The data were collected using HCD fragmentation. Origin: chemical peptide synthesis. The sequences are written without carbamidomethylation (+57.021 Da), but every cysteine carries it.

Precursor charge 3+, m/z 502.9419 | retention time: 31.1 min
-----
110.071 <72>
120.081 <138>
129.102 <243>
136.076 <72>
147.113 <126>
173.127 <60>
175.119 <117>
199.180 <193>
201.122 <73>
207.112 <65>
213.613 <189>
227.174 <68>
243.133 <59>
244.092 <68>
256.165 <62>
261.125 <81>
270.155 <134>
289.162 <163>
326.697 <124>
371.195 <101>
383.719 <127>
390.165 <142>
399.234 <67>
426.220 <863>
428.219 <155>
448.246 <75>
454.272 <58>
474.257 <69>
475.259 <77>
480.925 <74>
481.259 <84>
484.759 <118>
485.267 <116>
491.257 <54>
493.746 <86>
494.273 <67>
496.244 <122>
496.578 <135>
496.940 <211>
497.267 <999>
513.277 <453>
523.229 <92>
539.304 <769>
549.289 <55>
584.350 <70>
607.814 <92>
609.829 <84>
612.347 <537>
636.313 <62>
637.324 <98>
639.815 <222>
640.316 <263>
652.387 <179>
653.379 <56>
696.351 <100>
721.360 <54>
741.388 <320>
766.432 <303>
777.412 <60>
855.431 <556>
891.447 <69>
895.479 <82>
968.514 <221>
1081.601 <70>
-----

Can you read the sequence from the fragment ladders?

The precursor ion at m/z 502.9419 carries charge 3+, so its neutral mass is 1505.804 Da.

We read the y series from the C-terminus, starting from water plus a proton (19.018):
y1 175.119: +156.101 = R
y2 289.162: +114.043 = N
y3 426.220: +137.058 = H
y4 539.304: +113.084 = L/I
y5 652.387: +113.083 = L/I
y6 766.432: +114.045 = N
y7 895.479: +129.047 = E
Taking the last y ion from MH+ leaves 611.33 = unidentified residues

Beginning at a proton (1.007), read the b ions from the N-terminus:
b 399.234: +398.227 = unidentified residues
b 513.277: +114.043 = N
b 612.347: +99.070 = V
b 741.388: +129.041 = E
b 855.431: +114.043 = N
b 968.514: +113.083 = L/I
b 1081.601: +113.087 = L/I
Final b -> MH+ less water: 407.20 = unidentified residues

These singly charged ions give only part of the sequence: [398.227]NVENLLHNR. Leu and Ile weigh the same, so both are written L.

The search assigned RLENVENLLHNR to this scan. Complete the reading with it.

398.227: RLE, 398.228 by calculation
Whole peptide: calculated 1505.806 Da, measured 1505.804.

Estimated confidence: near certain
Explained peaks: y1 = 175.119, y2 = 289.162, y3 = 426.220, y3 2+ = 213.613, y4 = 539.304, y4 2+ = 270.155, y5 = 652.387, y5 2+ = 326.697, y6 = 766.432, y6 2+ = 383.719, y7 = 895.479, b3 = 399.234, b4 = 513.277, b5 = 612.347, b6 = 741.388, b6 2+ = 371.195, b7 = 855.431, b7 2+ = 428.219, b8 = 968.514, b8 2+ = 484.759, b9 = 1081.601, b10 2+ = 609.829, a5 = 584.350, precursor-H2O 3+ = 496.940, precursor-NH3 3+ = 497.267, internal LL-CO = 199.180, internal LL = 227.174, internal LE = 243.133, internal EN = 244.092, immonium H = 110.071